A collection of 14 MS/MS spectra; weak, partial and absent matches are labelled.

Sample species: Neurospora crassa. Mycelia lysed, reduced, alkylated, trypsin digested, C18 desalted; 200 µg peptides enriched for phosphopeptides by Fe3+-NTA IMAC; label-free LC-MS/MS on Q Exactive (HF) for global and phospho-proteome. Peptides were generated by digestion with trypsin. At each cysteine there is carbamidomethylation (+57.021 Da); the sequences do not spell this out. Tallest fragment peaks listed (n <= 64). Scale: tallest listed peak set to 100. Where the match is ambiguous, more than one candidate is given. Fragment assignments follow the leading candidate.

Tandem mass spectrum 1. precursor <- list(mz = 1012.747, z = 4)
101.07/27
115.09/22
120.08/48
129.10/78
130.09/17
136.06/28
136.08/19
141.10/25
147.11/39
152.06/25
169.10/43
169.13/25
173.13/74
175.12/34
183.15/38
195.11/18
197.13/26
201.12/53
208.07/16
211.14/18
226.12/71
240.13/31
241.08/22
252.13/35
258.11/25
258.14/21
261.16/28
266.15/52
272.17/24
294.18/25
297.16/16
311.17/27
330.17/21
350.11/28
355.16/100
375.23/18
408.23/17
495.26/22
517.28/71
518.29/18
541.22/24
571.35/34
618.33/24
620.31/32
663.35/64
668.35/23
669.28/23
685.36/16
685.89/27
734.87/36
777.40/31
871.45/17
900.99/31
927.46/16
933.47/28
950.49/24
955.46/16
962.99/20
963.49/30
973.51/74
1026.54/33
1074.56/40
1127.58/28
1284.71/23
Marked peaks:
147.11	y1 +K
261.16	y2 +N
408.23	y3 +F
495.26	y4 +S
663.35	y6 +PA
777.40	y7 +N
973.51	y9 +PV
1074.56	y10 +T
1284.71	y12 +PI
685.36	b6
927.46	b9 +NAG
1026.54	b10 +V
1127.58	b11 +T
129.10	y1-H2O
130.09	y1-NH3
900.99	y18-H3PO4++
240.13	internal PAA
258.11	internal AAD
266.15	internal PPA
311.17	internal PVN
350.11	internal PAT(ph)
355.16	internal PQE
620.31	internal PQEPPA
101.07	Q immonium
120.08	F immonium
Candidate peptides:
1. KSNQNLNAGVTPAADADQPQEPPAPAT(ph)PITPVNPASFNK - 0.85
2. KSNQNLNAGVT(ph)PAADADQPQEPPAPATPITPVNPASFNK - 0.05

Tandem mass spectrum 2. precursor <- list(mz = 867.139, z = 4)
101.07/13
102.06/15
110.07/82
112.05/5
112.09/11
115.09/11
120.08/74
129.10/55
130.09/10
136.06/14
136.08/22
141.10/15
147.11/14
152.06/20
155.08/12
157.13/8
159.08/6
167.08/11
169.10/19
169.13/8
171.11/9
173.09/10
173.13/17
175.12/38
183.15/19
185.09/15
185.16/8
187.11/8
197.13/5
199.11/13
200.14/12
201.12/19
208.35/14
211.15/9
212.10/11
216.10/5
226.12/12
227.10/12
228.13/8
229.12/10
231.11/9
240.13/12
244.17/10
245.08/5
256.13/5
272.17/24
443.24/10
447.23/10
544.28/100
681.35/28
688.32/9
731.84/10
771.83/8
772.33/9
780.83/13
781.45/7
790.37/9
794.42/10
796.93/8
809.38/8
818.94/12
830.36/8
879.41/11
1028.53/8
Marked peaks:
175.12	y1 +R
447.23	y5
544.28	y6 +P
681.35	y7 +H
1028.53	y10 +SFL
879.41	b8
790.37	b7-H2O
780.83	b15-H2O++
830.36	b16-H2O++
216.10	internal GAS
226.12	internal PGA
102.06	E immonium
110.07	H immonium
112.09	R-NH3 immonium
120.08	F immonium
Candidate peptides:
1. RGS(ph)NLSIAHSDDGTSVATTEAGDDSFLHPGASGR - 0.40
2. RGSNLS(ph)IAHSDDGTSVATTEAGDDSFLHPGASGR - 0.20
3. other - 0.40

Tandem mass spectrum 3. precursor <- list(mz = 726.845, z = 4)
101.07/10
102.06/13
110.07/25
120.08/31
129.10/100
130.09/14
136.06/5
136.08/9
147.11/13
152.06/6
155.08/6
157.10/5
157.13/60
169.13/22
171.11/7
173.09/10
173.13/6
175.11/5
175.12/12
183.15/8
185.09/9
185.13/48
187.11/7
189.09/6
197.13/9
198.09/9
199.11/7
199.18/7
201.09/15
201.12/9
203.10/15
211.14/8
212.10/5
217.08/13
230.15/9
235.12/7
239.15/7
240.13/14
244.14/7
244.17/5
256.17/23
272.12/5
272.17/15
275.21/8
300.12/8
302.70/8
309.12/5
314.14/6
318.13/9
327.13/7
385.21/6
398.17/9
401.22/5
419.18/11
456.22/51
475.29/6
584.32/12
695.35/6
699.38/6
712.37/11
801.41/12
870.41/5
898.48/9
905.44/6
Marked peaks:
175.12	y1 +R
203.10	b2 +TT
318.13	b3 +D
419.18	b4 +T
905.44	b17++
244.14	y2-H3PO4
456.22	y4-H3PO4
584.32	y5-H3PO4
712.37	y6-H3PO4
898.48	y8-H3PO4
699.38	y13-H3PO4++
185.09	b2-H2O
300.12	b3-H2O
175.11	a2
314.14	internal PTD
101.07	Q immonium
102.06	E immonium
110.07	H immonium
Candidate peptides:
1. TTDTKPTDVDTPHSELAVSVQKPDS(ph)R - 0.90

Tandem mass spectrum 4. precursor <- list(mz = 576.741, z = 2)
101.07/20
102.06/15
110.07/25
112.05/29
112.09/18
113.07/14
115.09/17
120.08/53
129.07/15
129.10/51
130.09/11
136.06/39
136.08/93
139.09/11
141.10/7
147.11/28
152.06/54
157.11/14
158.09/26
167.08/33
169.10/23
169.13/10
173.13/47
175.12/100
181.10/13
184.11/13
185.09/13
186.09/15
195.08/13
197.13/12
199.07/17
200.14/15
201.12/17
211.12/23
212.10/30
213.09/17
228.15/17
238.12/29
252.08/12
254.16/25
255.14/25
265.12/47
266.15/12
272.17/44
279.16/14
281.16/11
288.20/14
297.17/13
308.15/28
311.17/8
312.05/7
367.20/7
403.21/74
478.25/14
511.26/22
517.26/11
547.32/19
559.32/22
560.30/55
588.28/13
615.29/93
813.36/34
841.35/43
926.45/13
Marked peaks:
175.12	y1 +R
272.17	y2 +P
403.21	y3 +M
615.29	y5 +PD
308.15	y5++
129.07	b2 +GA
157.11	y1-H2O
158.09	y1-NH3
254.16	y2-H2O
255.14	y2-NH3
813.36	y7-H3PO4
926.45	y8-H3PO4
311.17	b4-H3PO4
101.07	a2
102.06	E immonium
112.09	R-NH3 immonium
Candidate peptides:
1. GALS(ph)EPDMPR - 0.99

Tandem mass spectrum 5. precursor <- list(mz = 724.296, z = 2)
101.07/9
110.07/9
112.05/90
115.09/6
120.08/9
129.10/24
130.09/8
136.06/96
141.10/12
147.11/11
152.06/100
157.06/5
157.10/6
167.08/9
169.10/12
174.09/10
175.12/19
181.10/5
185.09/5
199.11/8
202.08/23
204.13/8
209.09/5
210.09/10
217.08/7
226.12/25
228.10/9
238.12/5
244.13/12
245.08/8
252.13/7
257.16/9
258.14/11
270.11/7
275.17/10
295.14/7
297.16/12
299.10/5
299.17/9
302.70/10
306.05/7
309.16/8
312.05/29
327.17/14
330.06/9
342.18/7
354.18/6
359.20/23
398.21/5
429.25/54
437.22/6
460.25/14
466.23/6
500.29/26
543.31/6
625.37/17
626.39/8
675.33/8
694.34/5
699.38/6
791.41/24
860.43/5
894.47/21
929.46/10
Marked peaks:
175.12	y1 +R
359.20	y3 +PS
460.25	y4 +T
791.41	y7 +PSF
202.08	b2 +NS
342.18	y3-NH3
860.43	y8-H3PO4
299.10	b3-NH3
174.09	a2
120.08	F immonium
Candidate peptides:
1. NSNSSS(ph)PSFTPSR - 0.80
2. NSNSS(ph)SPSFTPSR - 0.05
3. other - 0.15

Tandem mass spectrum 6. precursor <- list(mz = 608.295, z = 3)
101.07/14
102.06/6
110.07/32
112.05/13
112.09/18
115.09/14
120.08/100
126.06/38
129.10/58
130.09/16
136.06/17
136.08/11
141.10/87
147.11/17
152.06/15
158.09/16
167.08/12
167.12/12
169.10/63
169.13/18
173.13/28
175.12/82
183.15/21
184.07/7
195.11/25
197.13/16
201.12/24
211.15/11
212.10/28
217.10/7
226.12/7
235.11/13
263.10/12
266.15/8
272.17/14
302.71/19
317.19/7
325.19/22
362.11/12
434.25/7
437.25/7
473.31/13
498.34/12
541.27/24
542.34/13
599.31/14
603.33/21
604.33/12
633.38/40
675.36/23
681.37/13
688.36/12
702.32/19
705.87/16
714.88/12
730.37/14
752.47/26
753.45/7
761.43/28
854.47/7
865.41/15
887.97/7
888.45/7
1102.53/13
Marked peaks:
175.12	y1 +R
437.25	y3 +VY
633.38	y5 +PV
317.19	y5++
761.43	y7 +GA
541.27	y15+++
158.09	y1-NH3
705.87	y14-H3PO4++
184.07	b2-H2O
865.41	b9-H3PO4
110.07	H immonium
112.09	R-NH3 immonium
136.08	Y immonium
Candidate peptides:
1. NSIHGMS(ph)GVVGAPVVYR - 0.50
2. NS(ph)IHGMSGVVGAPVVYR - 0.35

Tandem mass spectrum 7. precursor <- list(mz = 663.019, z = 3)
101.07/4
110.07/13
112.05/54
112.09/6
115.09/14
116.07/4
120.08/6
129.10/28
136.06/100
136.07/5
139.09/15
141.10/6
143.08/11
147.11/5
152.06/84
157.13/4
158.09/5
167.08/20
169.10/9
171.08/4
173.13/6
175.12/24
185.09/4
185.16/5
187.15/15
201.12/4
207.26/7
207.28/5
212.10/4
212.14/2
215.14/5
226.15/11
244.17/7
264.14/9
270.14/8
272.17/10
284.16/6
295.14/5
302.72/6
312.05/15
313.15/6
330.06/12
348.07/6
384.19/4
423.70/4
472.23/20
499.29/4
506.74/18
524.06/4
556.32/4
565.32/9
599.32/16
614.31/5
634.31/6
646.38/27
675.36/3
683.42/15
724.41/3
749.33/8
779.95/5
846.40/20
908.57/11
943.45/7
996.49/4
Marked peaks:
175.12	y1 +R
683.42	y6
908.57	y8 +PK
646.38	y12++
143.08	b2 +AA
158.09	y1-NH3
212.10	b3-H2O
313.15	b4-H2O
115.09	a2
112.09	R-NH3 immonium
Candidate peptides:
1. AASTVS(ph)VPATNPKPSKPVR - 0.55
2. AAS(ph)TVSVPATNPKPSKPVR - 0.25
3. AAST(ph)VSVPATNPKPSKPVR - 0.05

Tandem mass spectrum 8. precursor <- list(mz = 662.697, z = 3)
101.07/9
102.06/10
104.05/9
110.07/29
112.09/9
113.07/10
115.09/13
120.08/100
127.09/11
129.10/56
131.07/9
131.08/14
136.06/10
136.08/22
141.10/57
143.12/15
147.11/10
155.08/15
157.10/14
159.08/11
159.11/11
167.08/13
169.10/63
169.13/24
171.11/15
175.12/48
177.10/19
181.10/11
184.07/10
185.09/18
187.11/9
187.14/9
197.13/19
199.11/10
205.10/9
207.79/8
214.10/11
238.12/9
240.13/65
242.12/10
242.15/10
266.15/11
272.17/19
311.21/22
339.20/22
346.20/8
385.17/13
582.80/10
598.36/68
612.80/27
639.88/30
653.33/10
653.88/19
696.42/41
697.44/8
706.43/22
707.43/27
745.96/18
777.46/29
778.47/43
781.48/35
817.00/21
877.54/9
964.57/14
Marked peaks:
175.12	y1 +R
272.17	y2 +P
598.36	y10++
159.08	b2 +GT
639.88	y11-H3PO4++
696.42	y12-H3PO4++
745.96	y13-H3PO4++
781.48	y14-H3PO4++
817.00	y15-H3PO4++
238.12	b3-H2O
131.08	a2
240.13	internal PAA
242.15	internal AAV
339.20	internal PAAV
102.06	E immonium
112.09	R-NH3 immonium
Candidate peptides:
1. GTPAAVIT(ph)PTIIEITRPR - 0.98

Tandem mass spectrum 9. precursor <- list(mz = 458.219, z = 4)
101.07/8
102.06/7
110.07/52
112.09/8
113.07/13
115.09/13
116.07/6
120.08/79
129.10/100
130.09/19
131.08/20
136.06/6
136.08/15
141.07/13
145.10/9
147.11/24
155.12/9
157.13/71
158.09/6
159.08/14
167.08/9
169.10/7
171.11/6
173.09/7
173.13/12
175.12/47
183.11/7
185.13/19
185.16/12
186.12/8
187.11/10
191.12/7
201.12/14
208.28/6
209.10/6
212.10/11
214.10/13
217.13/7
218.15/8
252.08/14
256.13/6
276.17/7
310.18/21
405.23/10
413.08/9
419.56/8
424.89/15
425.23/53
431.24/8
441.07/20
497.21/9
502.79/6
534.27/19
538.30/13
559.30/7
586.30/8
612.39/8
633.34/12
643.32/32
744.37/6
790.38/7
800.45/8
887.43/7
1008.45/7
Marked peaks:
147.11	y1 +K
218.15	y2 +A
586.30	y6
643.32	y7 +G
790.38	y8 +F
887.43	y9 +P
185.13	b2 +AL
129.10	y1-H2O
130.09	y1-NH3
201.12	y2-NH3
256.13	y5-H2O++
157.13	a2
110.07	H immonium
120.08	F immonium
Candidate peptides:
1. ALGTAFKSS(ph)PFGGSSHAK - 0.55
2. ALGTAFKS(ph)SPFGGSSHAK - 0.20
3. ALGT(ph)AFKSSPFGGSSHAK - 0.15

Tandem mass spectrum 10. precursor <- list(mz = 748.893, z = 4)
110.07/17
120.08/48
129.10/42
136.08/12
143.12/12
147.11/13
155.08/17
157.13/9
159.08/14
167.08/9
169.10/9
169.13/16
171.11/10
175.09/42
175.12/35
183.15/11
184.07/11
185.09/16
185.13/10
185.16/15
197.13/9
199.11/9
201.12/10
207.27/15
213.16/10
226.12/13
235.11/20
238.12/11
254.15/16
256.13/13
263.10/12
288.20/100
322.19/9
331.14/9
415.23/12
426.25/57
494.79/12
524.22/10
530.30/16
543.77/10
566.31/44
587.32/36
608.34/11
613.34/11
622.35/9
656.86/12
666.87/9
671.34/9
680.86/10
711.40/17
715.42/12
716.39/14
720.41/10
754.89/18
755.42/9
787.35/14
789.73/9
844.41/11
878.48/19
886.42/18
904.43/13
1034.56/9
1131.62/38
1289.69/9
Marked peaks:
175.12	y1 +R
288.20	y2 +L
587.32	y5 +PSD
715.42	y6 +K
878.48	y7 +Y
1034.56	y9 +GV
1131.62	y10 +P
566.31	y10++
1289.69	y12 +GT
680.86	y13++ +A
716.39	y14++ +A
524.22	b4
904.43	b8
426.25	b4-H3PO4
787.35	b7-H2O
886.42	b8-H2O
543.77	b10-H2O++
155.08	internal PG
157.13	internal AI-CO
159.08	internal SA
167.08	internal PS-H2O
171.11	internal TP-CO
185.09	internal PS
185.13	internal AI
185.16	internal VL-CO
199.11	internal TP
201.12	internal LS
213.16	internal VL
238.12	internal GTP-H2O
254.15	internal PGV
256.13	internal GTP
136.08	Y immonium
Candidate peptides:
1. RSS(ph)IPPSVLSATTAIAAGTPGVYKPSDLR - 0.45
2. RS(ph)SIPPSVLSATTAIAAGTPGVYKPSDLR - 0.40

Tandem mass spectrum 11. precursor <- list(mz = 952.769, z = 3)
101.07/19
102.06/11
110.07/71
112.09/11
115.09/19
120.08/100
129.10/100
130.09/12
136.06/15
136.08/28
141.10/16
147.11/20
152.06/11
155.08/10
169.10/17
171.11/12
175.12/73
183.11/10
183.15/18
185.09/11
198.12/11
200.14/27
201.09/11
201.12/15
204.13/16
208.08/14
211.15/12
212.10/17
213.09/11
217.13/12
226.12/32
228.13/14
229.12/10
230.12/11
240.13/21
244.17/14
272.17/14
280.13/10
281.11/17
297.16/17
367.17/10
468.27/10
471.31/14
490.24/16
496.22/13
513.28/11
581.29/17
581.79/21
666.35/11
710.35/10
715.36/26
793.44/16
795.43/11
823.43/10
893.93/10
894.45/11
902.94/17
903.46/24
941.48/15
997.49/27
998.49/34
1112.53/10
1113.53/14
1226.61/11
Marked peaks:
175.12	y1 +R
471.31	y4 +PAK
230.12	b3 +TAG
367.17	b4 +H
496.22	b5 +E
710.35	b7 +TL
823.43	b8 +I
155.08	b2-H2O
212.10	b3-H2O
101.07	Q immonium
102.06	E immonium
110.07	H immonium
112.09	R-NH3 immonium
Candidate peptides:
1. TAGHETLIAGMQDKPSTT(ph)PTTS(ph)PAKR - 0.25
2. TAGHETLIAGMQDKPS(ph)TTPTTS(ph)PAKR - 0.10
3. TAGHETLIAGMQDKPS(ph)TT(ph)PTTSPAKR - 0.10
4. TAGHETLIAGMQDKPST(ph)TPTTS(ph)PAKR - 0.10
5. other - 0.45

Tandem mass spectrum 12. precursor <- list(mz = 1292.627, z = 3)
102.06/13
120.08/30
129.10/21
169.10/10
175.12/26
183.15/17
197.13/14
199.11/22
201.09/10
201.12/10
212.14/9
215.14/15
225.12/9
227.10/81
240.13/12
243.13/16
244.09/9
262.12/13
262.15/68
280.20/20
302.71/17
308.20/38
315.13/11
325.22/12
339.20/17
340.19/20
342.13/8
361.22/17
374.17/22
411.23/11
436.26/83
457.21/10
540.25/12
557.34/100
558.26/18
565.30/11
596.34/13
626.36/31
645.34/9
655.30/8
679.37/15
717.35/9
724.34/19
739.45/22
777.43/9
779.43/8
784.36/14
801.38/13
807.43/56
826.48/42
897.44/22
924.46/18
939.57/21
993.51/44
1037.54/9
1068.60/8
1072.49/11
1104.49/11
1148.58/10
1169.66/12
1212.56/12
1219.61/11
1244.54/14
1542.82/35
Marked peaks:
175.12	y1 +R
262.15	y2 +S
361.22	y3 +V
557.34	y5 +PV
724.34	y6 +S(ph)
924.46	y8 +SL
1037.54	y9 +L
243.13	b2 +EL
679.37	b6
807.43	b7 +Q
1148.58	b10 +PMI
626.36	y6-H3PO4
739.45	y7-H3PO4
826.48	y8-H3PO4
939.57	y9-H3PO4
1068.60	y10-H3PO4
1169.66	y11-H3PO4
1542.82	y14-H3PO4
225.12	b2-H2O
102.06	a1
215.14	a2
779.43	a7
169.10	internal AP
197.13	internal PV
199.11	internal EP-CO
201.09	internal AE
201.12	internal LS
227.10	internal EP
244.09	internal EN
262.12	internal NF
308.20	internal PPI
315.13	internal AEN
339.20	internal PIQ
340.19	internal LEP
374.17	internal PEF
411.23	internal PELA
436.26	internal PPIQ
558.26	internal PMITD
717.35	internal PEFTEL
120.08	F immonium
Candidate peptides:
1. ELEPPIQPMITDPELAENFAPEFTELSLS(ph)PVVSR - 0.90

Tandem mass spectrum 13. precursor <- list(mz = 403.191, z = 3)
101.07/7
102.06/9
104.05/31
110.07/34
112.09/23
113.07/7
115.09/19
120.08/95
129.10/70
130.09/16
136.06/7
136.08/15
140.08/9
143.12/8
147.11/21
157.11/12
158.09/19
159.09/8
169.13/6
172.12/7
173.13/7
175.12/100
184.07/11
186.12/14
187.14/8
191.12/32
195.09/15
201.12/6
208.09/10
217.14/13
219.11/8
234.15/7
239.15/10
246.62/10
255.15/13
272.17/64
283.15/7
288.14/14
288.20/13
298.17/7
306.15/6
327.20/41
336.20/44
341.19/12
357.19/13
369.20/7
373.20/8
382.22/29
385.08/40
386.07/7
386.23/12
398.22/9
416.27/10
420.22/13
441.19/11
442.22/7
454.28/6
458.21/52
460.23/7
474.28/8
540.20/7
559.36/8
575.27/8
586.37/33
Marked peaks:
147.11	y1 +K
341.19	y3 +GH
454.28	y4 +I
129.10	y1-H2O
130.09	y1-NH3
101.07	Q immonium
102.06	E immonium
104.05	M immonium
110.07	H immonium
120.08	F immonium
Candidate peptides:
1. MFAEQM(ox)IGHK - 0.55
2. M(ox)FAEQMIGHK - 0.35

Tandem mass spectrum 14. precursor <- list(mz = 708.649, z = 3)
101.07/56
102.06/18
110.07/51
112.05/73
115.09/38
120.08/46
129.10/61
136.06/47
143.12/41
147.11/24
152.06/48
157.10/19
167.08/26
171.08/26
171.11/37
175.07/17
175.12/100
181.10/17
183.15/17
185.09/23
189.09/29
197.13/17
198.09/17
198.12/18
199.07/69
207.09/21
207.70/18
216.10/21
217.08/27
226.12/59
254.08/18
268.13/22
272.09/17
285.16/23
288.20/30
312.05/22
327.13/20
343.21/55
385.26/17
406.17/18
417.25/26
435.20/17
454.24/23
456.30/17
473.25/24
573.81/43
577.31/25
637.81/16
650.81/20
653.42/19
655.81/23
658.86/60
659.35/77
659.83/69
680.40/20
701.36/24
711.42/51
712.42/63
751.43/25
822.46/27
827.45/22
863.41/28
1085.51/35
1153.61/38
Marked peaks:
175.12	y1 +R
343.21	y3 +PA
456.30	y4 +L
680.40	y6 +SH
751.43	y7 +A
822.46	y8 +A
1153.61	y11 +PSF
577.31	y11++
217.08	b2 +DT
199.07	b2-H2O
327.13	b3-H2O
189.09	a2
101.07	Q immonium
110.07	H immonium
120.08	F immonium
Candidate peptides:
1. DTQSSS(ph)PTSPSFAASHLPAR - 0.35
2. DTQSSSPTS(ph)PSFAASHLPAR - 0.20
3. DTQSS(ph)SPTSPSFAASHLPAR - 0.15
4. DTQS(ph)SSPTSPSFAASHLPAR - 0.10
5. other - 0.20